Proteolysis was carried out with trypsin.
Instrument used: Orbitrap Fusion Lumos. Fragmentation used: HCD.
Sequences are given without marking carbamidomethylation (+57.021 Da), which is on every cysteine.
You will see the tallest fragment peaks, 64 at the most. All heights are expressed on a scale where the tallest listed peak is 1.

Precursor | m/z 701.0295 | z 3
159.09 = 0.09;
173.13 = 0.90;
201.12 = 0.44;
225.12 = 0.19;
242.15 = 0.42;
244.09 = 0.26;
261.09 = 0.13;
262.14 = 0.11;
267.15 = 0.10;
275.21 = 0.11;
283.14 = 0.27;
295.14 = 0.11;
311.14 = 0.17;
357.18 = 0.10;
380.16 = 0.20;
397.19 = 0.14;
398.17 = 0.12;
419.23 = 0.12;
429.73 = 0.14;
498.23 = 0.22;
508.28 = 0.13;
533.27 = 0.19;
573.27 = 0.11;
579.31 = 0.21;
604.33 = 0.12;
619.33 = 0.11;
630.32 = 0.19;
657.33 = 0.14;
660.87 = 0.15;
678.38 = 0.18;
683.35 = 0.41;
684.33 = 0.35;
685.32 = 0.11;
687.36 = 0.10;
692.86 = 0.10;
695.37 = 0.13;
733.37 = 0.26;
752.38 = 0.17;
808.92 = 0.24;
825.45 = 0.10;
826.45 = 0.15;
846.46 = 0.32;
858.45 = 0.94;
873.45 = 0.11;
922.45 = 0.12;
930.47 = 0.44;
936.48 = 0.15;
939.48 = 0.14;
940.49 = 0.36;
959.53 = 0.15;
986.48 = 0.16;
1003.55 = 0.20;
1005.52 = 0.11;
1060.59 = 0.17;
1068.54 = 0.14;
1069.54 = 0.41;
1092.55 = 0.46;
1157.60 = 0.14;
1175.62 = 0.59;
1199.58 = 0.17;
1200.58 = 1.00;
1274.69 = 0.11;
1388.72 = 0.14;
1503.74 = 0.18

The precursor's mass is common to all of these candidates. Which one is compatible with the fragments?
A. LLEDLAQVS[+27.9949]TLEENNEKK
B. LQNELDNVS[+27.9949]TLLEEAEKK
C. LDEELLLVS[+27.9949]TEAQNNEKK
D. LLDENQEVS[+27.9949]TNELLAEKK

Selected: B, LQNELDNVS[+27.9949]TLLEEAEKK. A count of matched b and y ions gives 2 for A, 14 for B, 3 for C and 2 for D.

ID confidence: very likely
Ions assigned: 225.12 = b2-NH3 | 242.15 = b2 | 275.21 = y2 | 357.18 = NEL internal | 579.31 = y10-H2O++ | 604.33 = y5 | 733.37 = y6 | 752.38 = y13++ | 808.92 = y14++ | 846.46 = y7 | 873.45 = y15++ | 930.47 = y16++ | 1060.59 = y9 | 1157.60 = y10-H2O | 1175.62 = y10 | 1274.69 = y11 | 1388.72 = y12 | 1503.74 = y13